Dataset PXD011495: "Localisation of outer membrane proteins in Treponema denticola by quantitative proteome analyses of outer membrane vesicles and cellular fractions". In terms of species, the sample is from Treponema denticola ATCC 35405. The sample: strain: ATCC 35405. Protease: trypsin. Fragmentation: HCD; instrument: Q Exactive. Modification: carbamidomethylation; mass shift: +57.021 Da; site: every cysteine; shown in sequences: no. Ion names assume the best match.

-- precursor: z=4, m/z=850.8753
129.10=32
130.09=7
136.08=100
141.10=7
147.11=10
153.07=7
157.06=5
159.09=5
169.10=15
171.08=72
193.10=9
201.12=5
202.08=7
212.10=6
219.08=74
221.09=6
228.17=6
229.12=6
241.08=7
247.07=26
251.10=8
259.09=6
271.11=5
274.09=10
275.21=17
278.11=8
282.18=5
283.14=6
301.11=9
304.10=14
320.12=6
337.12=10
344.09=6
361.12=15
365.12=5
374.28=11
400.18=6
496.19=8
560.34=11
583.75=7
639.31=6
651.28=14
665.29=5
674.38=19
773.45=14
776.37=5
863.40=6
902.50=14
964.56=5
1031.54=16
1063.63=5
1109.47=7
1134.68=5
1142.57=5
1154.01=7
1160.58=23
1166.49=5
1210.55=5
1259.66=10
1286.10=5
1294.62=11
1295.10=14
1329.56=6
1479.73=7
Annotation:
129.10: y1-H2O
130.09: y1-NH3
136.08: immonium Y
141.10: int(PA-CO)
147.11: y1
169.10: int(PA)
193.10: int(GY-CO)
201.12: int(VE-CO)
202.08: int(SN)
212.10: int(NP)
219.08: a2
221.09: int(GY)
228.17: int(VK)
229.12: int(VE)
241.08: int(EE-H2O)
247.07: b2
251.10: int(YS)
259.09: int(EE)
275.21: y2
278.11: int(GGY)
282.18: int(PAI)
283.14: int(NPA)
301.11: int(NGE)
304.10: b3
361.12: b4
374.28: y3
400.18: int(EVNG)
560.34: y5
639.31: int(PAINQD)
674.38: y6
773.45: y7
863.40: y15++
902.50: y8
1031.54: y9
1142.57: y10-H2O
1154.01: y20++
1160.58: y10
1210.55: y21++
1259.66: y11
1286.10: y23-NH3++
1479.73: y13
Likeliest peptide: DMGGYSSNPAINQDHSMDGYVEEEVNGEVKK at M+1
Probability correct: 95%
Mods: none
Monoisotopic mass: 3398.4667 Da
Intensity explained: 72%
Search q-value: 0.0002
Taxon: Treponema denticola
Measured neutral mass: 3399.472 Da (M+1 peak)